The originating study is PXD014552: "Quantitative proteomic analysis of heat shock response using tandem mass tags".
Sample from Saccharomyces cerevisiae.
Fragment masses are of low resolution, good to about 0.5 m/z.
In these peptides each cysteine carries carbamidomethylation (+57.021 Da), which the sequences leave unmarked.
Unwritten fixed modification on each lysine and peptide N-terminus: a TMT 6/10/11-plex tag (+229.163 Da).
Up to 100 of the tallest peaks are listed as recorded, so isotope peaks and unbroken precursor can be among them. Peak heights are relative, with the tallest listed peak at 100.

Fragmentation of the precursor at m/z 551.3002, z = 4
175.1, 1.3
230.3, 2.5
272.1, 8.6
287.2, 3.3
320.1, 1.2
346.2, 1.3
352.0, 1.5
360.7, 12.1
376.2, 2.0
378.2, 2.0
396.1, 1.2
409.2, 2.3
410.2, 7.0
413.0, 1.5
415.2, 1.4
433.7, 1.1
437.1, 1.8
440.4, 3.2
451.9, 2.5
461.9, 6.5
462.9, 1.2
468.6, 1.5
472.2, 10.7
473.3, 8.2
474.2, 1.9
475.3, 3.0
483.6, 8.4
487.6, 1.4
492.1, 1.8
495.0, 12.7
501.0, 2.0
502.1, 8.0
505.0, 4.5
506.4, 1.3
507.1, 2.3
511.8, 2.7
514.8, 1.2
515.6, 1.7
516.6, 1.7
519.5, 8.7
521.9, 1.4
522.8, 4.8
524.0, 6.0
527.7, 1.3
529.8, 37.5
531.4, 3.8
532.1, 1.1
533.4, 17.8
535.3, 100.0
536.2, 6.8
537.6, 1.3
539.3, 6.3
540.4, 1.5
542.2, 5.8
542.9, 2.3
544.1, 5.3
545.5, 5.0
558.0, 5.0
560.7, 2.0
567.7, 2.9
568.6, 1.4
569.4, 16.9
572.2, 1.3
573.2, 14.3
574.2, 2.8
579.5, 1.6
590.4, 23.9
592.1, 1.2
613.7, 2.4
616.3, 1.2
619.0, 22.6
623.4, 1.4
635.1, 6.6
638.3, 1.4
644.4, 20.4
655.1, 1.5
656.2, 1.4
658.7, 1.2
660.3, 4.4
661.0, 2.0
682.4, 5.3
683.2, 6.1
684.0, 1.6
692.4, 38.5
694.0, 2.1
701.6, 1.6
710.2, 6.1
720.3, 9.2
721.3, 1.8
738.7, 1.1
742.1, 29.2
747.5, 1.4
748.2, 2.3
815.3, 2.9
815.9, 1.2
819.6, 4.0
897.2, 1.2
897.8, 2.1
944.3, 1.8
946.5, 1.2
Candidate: GSQAM[Oxidation]VM[Oxidation]VEEKLHPR
Reliability: 99%
Elemental formula: C88[13C]8H162N24[15N]2O28S2
Mass error: +0.7 ppm
Share of listed intensity explained: 38%
Cleavages seen: 9 of 14
Protein: Vacuolar protein sorting-associated protein 1 (VPS1, P21576)
Observed mass: 2201.172 Da
Residues whose order the peaks leave open: S2-Q3, E9-L12, P14-R15
Ions assigned: 272.1 y(2), 287.2 b(1), 360.7 b(5)++, 409.2 y(3), 483.6 b(7)++, 495.0 y(10)+++, 502.1 b(3), 533.4 b(8)++, 569.4 y(7)++, 573.2 b(4), 574.2 b(4) 13C, 619.0 y(8)++, 644.4 b(13)+++, 692.4 y(9)++, 720.3 b(5), 721.3 b(5) 13C, 742.1 y(10)++, 815.3 y(11)++